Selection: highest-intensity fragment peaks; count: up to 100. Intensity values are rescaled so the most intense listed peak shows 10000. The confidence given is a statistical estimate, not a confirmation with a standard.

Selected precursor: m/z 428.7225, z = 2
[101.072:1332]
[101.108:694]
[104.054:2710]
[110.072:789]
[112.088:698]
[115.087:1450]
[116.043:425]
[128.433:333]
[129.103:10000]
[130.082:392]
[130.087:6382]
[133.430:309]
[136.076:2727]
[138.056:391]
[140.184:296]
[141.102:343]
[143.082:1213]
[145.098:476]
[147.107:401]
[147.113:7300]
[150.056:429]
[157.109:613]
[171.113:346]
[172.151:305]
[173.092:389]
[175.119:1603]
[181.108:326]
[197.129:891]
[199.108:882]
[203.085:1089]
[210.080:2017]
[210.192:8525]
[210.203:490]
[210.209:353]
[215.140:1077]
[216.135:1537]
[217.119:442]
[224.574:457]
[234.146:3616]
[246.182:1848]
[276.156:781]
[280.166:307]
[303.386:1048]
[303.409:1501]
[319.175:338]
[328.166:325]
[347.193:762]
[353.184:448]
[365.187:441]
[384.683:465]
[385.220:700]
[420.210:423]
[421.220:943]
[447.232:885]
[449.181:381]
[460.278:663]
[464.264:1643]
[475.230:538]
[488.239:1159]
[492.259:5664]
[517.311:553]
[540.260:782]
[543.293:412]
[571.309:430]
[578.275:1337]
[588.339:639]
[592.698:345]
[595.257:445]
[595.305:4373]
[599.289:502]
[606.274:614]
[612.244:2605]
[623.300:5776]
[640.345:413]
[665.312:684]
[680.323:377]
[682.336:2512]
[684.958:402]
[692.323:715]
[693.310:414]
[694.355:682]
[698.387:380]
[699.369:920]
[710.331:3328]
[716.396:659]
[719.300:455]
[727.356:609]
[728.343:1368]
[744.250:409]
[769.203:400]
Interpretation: RTYAMSK
Confidence: 0.99
Modified residues: none
Calculated monoisotopic mass: 855.4273 Da
Protein match: Small ribosomal subunit protein mS39 (Ptcd3, A1Z9A8)
Species: Drosophila melanogaster
Observed mass: 855.430 Da
Annotation:
* 101.108 = imm K
* 104.054 = imm M
* 112.088 = imm R-NH3
* 129.103 = y1-H2O
* 130.087 = y1-NH3
* 136.076 = imm Y
* 147.113 = y1
* 216.135 = y2-H2O
* 217.119 = y2-NH3
* 234.146 = y2
* 365.187 = y3
* 420.210 = precursor-NH3(2+)
* 421.220 = b3
* 464.264 = a4
* 475.230 = b4-NH3
* 492.259 = b4
* 595.305 = a5
* 599.289 = y5
* 606.274 = b5-NH3
* 623.300 = b5
* 682.336 = a6
* 692.323 = b6-H2O
* 693.310 = b6-NH3
* 710.331 = b6

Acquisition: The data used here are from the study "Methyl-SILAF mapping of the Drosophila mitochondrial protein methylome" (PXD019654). Species of origin: Drosophila melanogaster. Digested with trypsin. Fragmentation type: HCD.